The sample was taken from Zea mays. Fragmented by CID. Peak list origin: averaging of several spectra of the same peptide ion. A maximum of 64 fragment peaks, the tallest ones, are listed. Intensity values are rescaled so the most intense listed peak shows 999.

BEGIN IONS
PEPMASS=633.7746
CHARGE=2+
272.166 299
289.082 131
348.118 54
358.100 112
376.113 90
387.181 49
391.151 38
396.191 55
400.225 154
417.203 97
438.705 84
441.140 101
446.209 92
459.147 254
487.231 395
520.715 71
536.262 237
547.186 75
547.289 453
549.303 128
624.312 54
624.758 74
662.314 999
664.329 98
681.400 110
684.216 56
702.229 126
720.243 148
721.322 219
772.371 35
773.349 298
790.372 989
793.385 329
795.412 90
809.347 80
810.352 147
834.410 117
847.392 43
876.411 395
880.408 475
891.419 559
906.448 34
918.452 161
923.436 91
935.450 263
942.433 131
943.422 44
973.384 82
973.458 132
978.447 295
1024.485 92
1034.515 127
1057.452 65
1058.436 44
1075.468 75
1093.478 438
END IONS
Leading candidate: (ac)-MDSTQDFQPR, high
Mods: acetylation on the N-terminus | Backbone bonds with an ion: 8 of 9
Ion assignments:
272.166 y2
400.225 y3
547.289 y4
662.314 y5
790.372 y6
891.419 y7
446.209 y7²⁺
978.447 y8
1093.478 y9
289.082 b2
376.113 b3
720.243 b6
772.371 y6-H2O
773.349 y6-NH3
387.181 y6-NH3²⁺
1075.468 y9-H2O
358.100 b3-H2O
459.147 b4-H2O
702.229 b6-H2O
348.118 a3
624.758 parent-H2O²⁺
391.151 QDF internal